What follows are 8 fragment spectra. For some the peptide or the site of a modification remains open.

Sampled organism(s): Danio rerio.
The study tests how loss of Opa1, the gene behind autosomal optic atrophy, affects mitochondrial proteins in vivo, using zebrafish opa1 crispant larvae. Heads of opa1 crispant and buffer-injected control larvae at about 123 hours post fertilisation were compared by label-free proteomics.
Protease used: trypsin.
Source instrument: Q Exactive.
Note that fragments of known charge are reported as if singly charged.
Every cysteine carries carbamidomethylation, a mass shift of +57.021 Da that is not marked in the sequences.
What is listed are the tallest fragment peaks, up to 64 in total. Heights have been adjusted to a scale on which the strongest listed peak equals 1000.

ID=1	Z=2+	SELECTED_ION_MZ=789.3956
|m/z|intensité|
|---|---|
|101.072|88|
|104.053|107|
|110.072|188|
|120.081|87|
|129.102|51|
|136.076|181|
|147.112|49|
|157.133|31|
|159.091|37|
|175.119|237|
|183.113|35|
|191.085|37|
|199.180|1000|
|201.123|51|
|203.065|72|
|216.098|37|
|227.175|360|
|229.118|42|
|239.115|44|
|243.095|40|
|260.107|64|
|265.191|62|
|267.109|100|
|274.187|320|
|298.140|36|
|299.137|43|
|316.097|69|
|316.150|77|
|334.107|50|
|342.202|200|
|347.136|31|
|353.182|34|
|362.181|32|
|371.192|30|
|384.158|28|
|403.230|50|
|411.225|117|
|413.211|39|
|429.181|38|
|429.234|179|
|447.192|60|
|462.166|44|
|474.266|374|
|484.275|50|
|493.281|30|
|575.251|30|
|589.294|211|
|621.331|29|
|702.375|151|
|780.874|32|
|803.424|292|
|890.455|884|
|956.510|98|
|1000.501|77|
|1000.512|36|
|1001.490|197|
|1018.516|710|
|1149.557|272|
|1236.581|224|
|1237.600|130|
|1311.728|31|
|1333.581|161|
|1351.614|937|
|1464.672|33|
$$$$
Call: IIDSMQSTLDAEVR, 99%
Precursor mass error: -0.0 ppm
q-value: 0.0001
Organism: Danio rerio
Identified fragments: 101.072 = immonium Q, 104.053 = immonium M, 175.119 = y1, 199.180 = a2, 201.123 = int. ID-CO, 203.065 = int. DS, 216.098 = int. QS, 227.175 = b2, 229.118 = int. ID, 260.107 = int. MQ, 274.187 = y2, 298.140 = int. IDS-H2O, 316.097 = int. DSM-H2O, 316.150 = int. IDS, 334.107 = int. DSM, 342.202 = b3, 347.136 = int. SMQ, 403.230 = y3, 411.225 = b4-H2O, 429.234 = b4, 447.192 = int. IDSM, 462.166 = int. DSMQ, 474.266 = y4, 589.294 = y5, 702.375 = y6, 803.424 = y7, 890.455 = y8, 1000.501 = y9-H2O, 1001.490 = y9-NH3, 1018.516 = y9, 1149.557 = y10, 1236.581 = y11, 1351.614 = y12

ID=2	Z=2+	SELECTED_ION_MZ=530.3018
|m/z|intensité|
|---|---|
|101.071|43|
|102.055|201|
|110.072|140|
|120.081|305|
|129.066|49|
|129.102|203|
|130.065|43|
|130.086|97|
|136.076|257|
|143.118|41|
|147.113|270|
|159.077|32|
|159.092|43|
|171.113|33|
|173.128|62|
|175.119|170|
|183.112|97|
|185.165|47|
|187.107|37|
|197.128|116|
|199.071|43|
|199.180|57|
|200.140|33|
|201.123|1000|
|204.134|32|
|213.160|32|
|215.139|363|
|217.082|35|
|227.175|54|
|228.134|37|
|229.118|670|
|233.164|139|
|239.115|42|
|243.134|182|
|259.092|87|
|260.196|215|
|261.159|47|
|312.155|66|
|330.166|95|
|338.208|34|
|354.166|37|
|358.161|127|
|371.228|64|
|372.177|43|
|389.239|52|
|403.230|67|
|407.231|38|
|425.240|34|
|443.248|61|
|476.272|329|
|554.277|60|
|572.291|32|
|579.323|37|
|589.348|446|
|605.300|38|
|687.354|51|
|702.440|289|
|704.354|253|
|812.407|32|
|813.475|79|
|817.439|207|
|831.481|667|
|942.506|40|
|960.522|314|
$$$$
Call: VEEILSELK, 99%
Precursor mass error: +2.9 ppm
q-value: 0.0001
Organism: Danio rerio
Identified fragments: 102.055 = immonium E, 129.102 = y1-H2O, 130.086 = y1-NH3, 147.113 = y1, 199.071 = int. SE-H2O, 199.180 = int. IL-CO, 201.123 = a2, 215.139 = int. EI-CO, 217.082 = int. SE, 227.175 = int. IL, 229.118 = b2, 243.134 = int. EI, 259.092 = int. EE, 260.196 = y2, 330.166 = a3, 354.166 = int. EEI-H2O, 358.161 = b3, 371.228 = y3-H2O, 372.177 = int. EEI, 389.239 = y3, 443.248 = int. EILS, 476.272 = y4, 702.440 = y6, 813.475 = y7-H2O, 831.481 = y7, 942.506 = y8-H2O, 960.522 = y8

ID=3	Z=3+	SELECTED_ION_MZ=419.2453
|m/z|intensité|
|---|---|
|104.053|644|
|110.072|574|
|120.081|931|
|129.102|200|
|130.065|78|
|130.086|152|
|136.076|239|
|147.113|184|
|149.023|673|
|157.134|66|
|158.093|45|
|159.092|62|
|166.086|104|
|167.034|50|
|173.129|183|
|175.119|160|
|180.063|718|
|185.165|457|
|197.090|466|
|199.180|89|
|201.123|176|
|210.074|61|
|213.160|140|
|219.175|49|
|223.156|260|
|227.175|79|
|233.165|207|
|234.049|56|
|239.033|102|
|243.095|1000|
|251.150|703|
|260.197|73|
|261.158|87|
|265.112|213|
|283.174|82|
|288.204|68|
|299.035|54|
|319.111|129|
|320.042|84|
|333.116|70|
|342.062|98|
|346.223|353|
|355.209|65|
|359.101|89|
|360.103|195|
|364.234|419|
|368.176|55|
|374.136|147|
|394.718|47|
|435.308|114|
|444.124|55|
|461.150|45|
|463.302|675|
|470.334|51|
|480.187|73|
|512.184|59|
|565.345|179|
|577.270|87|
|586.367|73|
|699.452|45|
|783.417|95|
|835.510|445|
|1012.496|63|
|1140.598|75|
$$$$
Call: FLIVSMPLAHK, 95%
Precursor mass error: -1.4 ppm
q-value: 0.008
Organism: Danio rerio
Identified fragments: 104.053 = immonium M, 110.072 = immonium H, 120.081 = immonium F, 129.102 = y1-H2O, 130.086 = y1-NH3, 147.113 = y1, 233.165 = a2, 261.158 = b2, 283.174 = y5^2, 355.209 = y3, 565.345 = y5, 783.417 = y7

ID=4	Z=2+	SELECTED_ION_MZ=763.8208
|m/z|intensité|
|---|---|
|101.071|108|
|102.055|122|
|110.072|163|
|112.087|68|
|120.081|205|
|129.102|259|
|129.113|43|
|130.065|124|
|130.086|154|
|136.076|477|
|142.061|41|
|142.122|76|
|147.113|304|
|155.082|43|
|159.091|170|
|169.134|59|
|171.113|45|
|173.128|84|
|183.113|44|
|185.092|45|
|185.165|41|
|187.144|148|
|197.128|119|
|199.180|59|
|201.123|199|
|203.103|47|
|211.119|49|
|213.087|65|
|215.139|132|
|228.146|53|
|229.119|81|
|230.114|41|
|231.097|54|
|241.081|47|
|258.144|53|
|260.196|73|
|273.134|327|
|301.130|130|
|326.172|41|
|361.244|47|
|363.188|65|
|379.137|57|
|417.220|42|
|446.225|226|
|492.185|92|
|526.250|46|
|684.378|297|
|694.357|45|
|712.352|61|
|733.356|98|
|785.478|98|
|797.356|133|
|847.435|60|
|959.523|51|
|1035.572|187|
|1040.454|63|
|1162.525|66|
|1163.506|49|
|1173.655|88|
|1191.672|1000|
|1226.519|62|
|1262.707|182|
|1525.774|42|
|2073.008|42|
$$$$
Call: NWGEGWGFM[Oxidation]PSDK, 90%
Precursor mass error: -1.7 ppm
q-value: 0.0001
Identified fragments: 102.055 = immonium E, 120.081 = immonium F, 129.102 = y1-H2O, 130.086 = y1-NH3, 147.113 = y1, 159.091 = immonium W, 273.134 = a2, 301.130 = b2, 446.225 = y4, 733.356 = y7-CH4SO, 797.356 = y7, 1040.454 = y9, 1162.525 = y11-CH4SO, 1226.519 = y11

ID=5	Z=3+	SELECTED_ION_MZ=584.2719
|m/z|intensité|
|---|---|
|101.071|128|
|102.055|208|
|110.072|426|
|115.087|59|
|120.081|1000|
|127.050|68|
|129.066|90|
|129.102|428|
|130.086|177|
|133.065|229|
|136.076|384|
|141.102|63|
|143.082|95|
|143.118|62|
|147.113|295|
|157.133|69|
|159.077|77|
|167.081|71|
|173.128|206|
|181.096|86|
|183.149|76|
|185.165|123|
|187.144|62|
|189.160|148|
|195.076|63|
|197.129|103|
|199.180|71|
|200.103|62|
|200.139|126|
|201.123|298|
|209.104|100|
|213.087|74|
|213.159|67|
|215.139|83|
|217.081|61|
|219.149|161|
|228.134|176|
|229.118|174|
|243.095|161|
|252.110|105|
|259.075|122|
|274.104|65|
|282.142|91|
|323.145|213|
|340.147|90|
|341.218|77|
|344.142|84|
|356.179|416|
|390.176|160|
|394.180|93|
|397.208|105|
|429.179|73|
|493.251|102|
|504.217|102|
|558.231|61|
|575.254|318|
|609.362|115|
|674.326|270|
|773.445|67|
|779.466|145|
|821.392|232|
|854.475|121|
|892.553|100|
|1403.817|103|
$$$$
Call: GDTGAAAGESLFVANHAY, 90%
Precursor mass error: -1.1 ppm
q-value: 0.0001
Organism: Danio rerio
Identified fragments: 102.055 = immonium E, 110.072 = immonium H, 120.081 = immonium F, 136.076 = immonium Y, 200.103 = int. GAA, 274.104 = b3, 323.145 = int. ANH, 390.176 = y3, 394.180 = int. ANHA, 504.217 = y4, 558.231 = y5-NH3, 575.254 = y5, 674.326 = y6, 821.392 = y7

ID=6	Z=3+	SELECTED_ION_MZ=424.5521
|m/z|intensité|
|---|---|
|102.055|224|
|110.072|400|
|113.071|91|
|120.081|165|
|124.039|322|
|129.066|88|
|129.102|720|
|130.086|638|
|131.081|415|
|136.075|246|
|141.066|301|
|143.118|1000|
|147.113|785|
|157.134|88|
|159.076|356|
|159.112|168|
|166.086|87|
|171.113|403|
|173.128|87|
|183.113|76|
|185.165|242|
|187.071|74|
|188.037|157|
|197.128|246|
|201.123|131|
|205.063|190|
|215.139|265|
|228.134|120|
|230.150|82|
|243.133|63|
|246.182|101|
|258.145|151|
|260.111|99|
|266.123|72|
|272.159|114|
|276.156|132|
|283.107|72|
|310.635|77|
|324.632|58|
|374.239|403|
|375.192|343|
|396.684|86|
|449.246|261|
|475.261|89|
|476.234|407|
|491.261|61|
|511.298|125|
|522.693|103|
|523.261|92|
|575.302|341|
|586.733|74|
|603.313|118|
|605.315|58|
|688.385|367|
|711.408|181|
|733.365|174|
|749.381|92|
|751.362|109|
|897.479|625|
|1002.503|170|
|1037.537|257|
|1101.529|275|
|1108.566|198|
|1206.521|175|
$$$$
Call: VAGM[Oxidation]GESLHGAVK, 99%
Precursor mass error: +0.4 ppm
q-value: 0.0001
Organism: Danio rerio
Identified fragments: 102.055 = immonium E, 110.072 = immonium H, 129.102 = y1-H2O, 130.086 = y1-NH3, 143.118 = a2, 147.113 = y1, 159.112 = y3^2, 171.113 = b2, 228.134 = b3, 246.182 = y2, 266.123 = int. HGA, 374.239 = y4, 449.246 = y9^2, 511.298 = y5, 711.408 = y7, 897.479 = y9, 1037.537 = y11-CH4SO, 1101.529 = y11, 1108.566 = y12-CH4SO

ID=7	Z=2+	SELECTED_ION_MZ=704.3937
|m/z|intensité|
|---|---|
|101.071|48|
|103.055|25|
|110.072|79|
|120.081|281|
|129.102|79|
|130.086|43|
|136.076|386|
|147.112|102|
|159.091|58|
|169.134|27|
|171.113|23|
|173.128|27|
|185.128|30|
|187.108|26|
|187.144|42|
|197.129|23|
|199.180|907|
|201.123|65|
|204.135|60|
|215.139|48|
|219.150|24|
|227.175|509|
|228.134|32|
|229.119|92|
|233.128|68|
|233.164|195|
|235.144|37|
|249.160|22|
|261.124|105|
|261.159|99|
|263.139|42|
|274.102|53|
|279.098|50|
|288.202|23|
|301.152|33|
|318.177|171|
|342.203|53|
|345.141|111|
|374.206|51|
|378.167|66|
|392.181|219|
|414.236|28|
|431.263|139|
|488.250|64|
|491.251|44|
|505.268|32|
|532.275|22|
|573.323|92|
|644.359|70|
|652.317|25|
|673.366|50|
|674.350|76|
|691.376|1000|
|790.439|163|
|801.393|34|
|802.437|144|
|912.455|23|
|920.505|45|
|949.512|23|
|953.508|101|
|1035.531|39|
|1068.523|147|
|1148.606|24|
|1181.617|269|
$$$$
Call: LILDYVPYINGK, 90%
Precursor mass error: -5.8 ppm
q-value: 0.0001
Organism: Danio rerio
Identified fragments: 129.102 = y1-H2O, 130.086 = y1-NH3, 136.076 = immonium Y, 147.112 = y1, 169.134 = int. VP-CO, 187.108 = y2-NH3, 197.129 = int. VP, 199.180 = a2, 201.123 = int. LD-CO, 204.135 = y2, 227.175 = b2, 228.134 = int. IN, 229.119 = int. LD, 233.128 = int. PY-CO, 235.144 = int. YV-CO, 261.124 = int. PY, 263.139 = int. YV, 279.098 = int. DY, 301.152 = y3-NH3, 318.177 = y3, 342.203 = int. ILD, 374.206 = int. PYI, 378.167 = int. DYV, 392.181 = int. LDY, 414.236 = y4-NH3, 431.263 = y4, 488.250 = int. PYIN, 491.251 = int. LDYV, 505.268 = int. ILDY, 674.350 = y6-NH3, 691.376 = y6, 790.439 = y7, 953.508 = y8, 1181.617 = y10

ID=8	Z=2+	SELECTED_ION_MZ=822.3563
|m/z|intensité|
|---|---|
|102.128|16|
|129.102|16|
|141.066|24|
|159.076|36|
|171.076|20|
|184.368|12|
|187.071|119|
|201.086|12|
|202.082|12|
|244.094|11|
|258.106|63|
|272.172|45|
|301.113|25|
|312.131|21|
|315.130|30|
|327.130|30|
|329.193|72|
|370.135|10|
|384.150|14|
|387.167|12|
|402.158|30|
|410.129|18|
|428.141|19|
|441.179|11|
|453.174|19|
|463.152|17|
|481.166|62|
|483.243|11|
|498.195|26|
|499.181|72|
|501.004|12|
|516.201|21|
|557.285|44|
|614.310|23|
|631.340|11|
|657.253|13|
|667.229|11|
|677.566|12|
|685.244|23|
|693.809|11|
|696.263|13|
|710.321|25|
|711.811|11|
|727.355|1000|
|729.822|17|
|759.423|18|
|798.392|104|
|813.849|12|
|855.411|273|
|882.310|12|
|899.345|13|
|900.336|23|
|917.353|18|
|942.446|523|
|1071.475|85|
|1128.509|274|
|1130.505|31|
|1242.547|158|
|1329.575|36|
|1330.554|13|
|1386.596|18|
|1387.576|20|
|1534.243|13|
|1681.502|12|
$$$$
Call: GEAGSNGESGAP[Oxidation]GPMGPR, 60%; GEAGSNGESGAPGPM[Oxidation]GPR, 35%
Organism: Danio rerio
Identified fragments, taking the likeliest candidate: 159.076 = a2, 171.076 = int. P[Oxidation]G, 187.071 = b2, 201.086 = int. EA, 202.082 = int. SN, 258.106 = b3, 272.172 = y2, 301.113 = int. NGE, 315.130 = b4, 329.193 = y3, 384.150 = b5-H2O, 402.158 = b5, 498.195 = b6-H2O, 499.181 = b6-NH3, 516.201 = b6, 557.285 = y5, 614.310 = y6, 685.244 = b8-NH3, 693.809 = y15^2, 710.321 = y7-NH3, 727.355 = y7, 798.392 = y8, 813.849 = precursor-NH3^2, 855.411 = y9, 899.345 = b11-H2O, 900.336 = b11-NH3, 917.353 = b11, 942.446 = y10, 1071.475 = y11, 1128.509 = y12, 1242.547 = y13, 1329.575 = y14, 1386.596 = y15